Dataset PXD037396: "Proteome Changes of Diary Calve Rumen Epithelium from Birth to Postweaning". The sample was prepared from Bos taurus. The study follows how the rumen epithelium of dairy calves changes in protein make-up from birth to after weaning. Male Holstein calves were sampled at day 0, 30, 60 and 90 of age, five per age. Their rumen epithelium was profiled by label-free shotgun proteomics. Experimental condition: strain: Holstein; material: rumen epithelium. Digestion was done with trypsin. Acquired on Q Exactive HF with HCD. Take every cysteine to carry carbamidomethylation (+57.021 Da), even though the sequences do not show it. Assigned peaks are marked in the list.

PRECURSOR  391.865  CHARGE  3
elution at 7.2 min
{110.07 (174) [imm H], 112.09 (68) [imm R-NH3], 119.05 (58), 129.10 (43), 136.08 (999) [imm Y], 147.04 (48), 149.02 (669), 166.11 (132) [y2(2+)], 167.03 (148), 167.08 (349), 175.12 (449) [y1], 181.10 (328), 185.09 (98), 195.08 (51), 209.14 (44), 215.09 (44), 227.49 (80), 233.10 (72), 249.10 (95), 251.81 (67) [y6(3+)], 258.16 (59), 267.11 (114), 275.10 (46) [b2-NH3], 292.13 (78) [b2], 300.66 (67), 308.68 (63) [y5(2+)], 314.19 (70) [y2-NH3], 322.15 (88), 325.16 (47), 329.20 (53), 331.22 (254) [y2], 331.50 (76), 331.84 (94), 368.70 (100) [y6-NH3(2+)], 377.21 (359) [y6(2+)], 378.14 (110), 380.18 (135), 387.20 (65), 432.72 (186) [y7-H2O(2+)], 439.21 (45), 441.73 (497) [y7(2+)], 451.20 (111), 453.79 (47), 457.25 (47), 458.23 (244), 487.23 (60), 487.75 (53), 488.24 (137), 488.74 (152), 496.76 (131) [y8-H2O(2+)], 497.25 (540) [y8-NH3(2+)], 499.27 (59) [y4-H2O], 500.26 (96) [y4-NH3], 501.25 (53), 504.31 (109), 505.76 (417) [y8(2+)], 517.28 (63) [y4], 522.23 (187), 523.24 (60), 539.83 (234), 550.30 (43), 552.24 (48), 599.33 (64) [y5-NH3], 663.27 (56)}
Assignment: YQEHVADRR
Assignment confidence: almost certain, 99%
Modified residues: none
Molecular formula: C49H76N18O16
Calculated mass: 1172.5687 Da
Cleavages seen: 7 of 8
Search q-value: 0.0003
Measured neutral mass: 1172.573 Da
Residues whose order the peaks leave open: A6-D7